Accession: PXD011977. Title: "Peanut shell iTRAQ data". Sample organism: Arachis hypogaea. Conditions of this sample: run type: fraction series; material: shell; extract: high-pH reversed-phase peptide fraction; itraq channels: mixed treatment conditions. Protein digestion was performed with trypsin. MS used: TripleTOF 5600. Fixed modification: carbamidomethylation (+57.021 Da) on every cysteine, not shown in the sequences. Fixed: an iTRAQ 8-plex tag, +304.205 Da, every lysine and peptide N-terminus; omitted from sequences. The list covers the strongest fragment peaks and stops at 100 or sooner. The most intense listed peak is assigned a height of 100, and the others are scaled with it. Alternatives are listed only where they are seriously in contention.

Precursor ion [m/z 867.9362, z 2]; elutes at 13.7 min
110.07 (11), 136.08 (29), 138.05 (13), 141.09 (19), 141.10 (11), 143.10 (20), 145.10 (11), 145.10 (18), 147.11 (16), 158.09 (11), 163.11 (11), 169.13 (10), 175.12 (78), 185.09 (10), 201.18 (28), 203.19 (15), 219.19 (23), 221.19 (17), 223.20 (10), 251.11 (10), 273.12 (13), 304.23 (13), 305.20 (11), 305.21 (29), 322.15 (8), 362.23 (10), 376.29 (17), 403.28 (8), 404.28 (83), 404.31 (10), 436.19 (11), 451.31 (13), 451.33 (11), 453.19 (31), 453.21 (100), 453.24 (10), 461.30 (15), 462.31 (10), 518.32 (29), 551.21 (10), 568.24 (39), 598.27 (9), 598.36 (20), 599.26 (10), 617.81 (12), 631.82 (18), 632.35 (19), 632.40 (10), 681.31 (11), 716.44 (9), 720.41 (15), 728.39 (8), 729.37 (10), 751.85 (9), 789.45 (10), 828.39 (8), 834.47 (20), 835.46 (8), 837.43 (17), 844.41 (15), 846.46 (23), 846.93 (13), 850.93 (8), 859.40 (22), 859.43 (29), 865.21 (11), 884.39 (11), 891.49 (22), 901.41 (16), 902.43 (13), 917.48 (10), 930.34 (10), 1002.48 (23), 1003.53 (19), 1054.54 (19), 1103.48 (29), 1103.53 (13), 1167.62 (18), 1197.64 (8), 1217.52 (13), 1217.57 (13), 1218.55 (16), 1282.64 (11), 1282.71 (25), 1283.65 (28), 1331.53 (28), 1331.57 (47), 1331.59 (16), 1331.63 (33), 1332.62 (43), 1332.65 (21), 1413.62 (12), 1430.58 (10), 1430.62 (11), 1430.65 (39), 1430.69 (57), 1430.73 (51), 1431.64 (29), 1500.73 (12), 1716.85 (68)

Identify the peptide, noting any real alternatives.
VNNTTGYIDYDR, near certain, 99%

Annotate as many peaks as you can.
imm(Y) = 136.08, y1-NH3 = 158.09, y1 = 175.12, y2-NH3 = 273.12, cleaved tag = 305.21, a1 = 376.29, b1 = 404.28, y3-NH3 = 436.19, y3 = 453.21, b2 = 518.32, y4-NH3 = 551.21, y4 = 568.24, y5 = 681.31, b5 = 834.47, prec-NH3++ = 859.43, y7-NH3 = 884.39, b6 = 891.49, y7 = 901.41, b7 = 1054.54, y9 = 1103.48, b8 = 1167.62, y10 = 1217.52, b9 = 1282.64, y11 = 1331.59

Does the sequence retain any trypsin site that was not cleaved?
None were missed.